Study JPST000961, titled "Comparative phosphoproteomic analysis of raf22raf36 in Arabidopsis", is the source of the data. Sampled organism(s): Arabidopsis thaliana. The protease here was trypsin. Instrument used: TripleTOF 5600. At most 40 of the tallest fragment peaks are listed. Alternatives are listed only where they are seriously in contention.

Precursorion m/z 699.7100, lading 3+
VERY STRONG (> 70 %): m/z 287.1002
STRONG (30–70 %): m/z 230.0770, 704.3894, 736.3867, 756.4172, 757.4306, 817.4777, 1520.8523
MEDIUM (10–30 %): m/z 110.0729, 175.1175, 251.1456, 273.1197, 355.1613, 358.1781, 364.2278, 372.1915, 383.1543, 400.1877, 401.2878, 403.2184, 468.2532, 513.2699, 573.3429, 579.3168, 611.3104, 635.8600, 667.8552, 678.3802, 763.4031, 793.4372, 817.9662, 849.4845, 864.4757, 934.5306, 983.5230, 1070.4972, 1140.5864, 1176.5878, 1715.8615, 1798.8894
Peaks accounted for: Imm-H 110.0729, y_1 175.1175, b_2 230.0770, y_2-NH3 273.1197, b_3 287.1002, a_4 372.1915, b_4-NH3 383.1543, b_4 400.1877, b_5 513.2699, y_5 573.3429, y_10-CH4SO++ 579.3168, y_10++ 611.3104, y_11-CH4SO++ 635.8600, y_11++ 667.8552, p-CH4SO+++ 678.3802, y_12-CH4SO++ 704.3894, y_12++ 736.3867, b_7 763.4031, y_7-CH4SO 793.4372, y_14-CH4SO++ 817.4777, y_14++ 849.4845, y_8-CH4SO 864.4757, y_16++ 934.5306, y_13-CH4SO 1520.8523
Sequence: DNGLLLHIHRAM[Oxidation]HAVIDR
Chance of being right: 99%
Formula: C90H149N31O25S; Calculated mass: 2096.1062 Da; Precursor error: +1.0 ppm; Intensity explained: 68%; Backbone bonds with an ion: 9 of 17; From protein: Ribulose bisphosphate carboxylase large chain (rbcL, O03042); Taxon: Arabidopsis thaliana; Precursor neutral mass: 2096.108 Da; Order not shown by the fragments: D1-N2, H9-H13, A14-D17